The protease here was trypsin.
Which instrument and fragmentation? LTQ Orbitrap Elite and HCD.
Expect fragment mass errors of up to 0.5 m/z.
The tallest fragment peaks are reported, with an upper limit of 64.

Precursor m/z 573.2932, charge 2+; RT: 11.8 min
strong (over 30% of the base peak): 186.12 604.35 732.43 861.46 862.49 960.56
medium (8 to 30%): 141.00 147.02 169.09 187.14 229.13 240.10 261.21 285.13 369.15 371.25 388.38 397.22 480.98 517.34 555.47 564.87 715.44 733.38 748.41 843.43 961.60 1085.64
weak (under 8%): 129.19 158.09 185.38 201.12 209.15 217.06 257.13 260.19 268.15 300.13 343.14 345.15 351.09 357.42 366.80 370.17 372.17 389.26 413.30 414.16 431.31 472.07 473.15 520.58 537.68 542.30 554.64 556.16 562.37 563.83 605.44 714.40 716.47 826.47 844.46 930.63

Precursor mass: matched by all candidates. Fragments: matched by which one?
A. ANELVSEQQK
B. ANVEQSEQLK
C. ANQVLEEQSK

B. How many b and y ions match? 5 for A, 16 for B and 8 for C.

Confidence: near certain
Annotated peaks: 186.12 b2 | 861.46 y7 | 732.43 y6 | 960.56 y8 | 604.35 y5 | 862.49 y7 13C | 285.13 b3 | 715.44 y6-NH3 | 733.38 y6 13C | 169.09 b2-NH3 | 961.60 y8 13C | 843.43 y7-H2O | 147.02 y1 | 397.22 b4-NH3 | 388.38 y3 | 480.98 y8 2+ | 517.34 y4 | 371.25 y3-NH3 | 605.44 y5 13C | 714.40 y6-H2O | 414.16 b4 | 431.31 y7 2+ | 542.30 b5 | 129.19 y1-H2O | 260.19 y2 | 268.15 b3-NH3 | 257.13 a3 | 158.09 a2 | 366.80 y6 2+ | 716.47 y6-NH3 13C